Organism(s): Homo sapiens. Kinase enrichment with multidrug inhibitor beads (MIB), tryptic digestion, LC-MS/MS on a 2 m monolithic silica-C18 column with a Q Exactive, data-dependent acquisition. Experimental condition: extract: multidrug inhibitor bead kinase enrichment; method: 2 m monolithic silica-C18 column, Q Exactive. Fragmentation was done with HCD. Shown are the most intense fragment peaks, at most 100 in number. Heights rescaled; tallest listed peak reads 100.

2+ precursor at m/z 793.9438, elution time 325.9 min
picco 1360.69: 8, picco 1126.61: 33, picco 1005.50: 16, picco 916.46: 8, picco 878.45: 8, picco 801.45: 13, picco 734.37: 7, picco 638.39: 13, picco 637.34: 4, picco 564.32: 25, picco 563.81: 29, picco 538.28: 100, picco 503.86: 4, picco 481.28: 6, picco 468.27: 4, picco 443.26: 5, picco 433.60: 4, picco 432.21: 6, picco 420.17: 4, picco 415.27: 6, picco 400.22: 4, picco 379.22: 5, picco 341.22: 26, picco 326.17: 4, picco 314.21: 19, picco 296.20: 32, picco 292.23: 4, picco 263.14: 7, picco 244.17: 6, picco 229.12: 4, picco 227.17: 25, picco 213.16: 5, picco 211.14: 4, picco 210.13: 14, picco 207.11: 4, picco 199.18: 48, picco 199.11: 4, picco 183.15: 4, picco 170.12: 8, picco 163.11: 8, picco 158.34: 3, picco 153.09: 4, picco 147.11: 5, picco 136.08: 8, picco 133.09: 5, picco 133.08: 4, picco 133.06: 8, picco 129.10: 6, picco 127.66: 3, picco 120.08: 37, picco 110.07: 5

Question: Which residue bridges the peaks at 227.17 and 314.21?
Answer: The two peaks differ by 87.04; this matches serine (S), residue mass 87.03.

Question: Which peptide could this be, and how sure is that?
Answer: ILSFPLDYPLSPPK (prob. 99%)

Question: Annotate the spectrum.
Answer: 199.18 = a2+ | 120.08 = imm F | 1126.61 = y10+ | 296.20 = b3-H2O+ | 563.81 = y10++ | 341.22 = y3+ | 227.17 = b2+ | 314.21 = b3+ | 801.45 = y7+ | 638.39 = y6+ | 136.08 = imm Y | 916.46 = y8+ | 1360.69 = y12+ | 244.17 = y2+ | 129.10 = y1-H2O+ | 147.11 = y1+ | 443.26 = b4-H2O+ | 637.34 = y11++ | 229.12 = internal LD | 326.17 = internal PLD | 211.14 = internal PL | 183.15 = internal PL-CO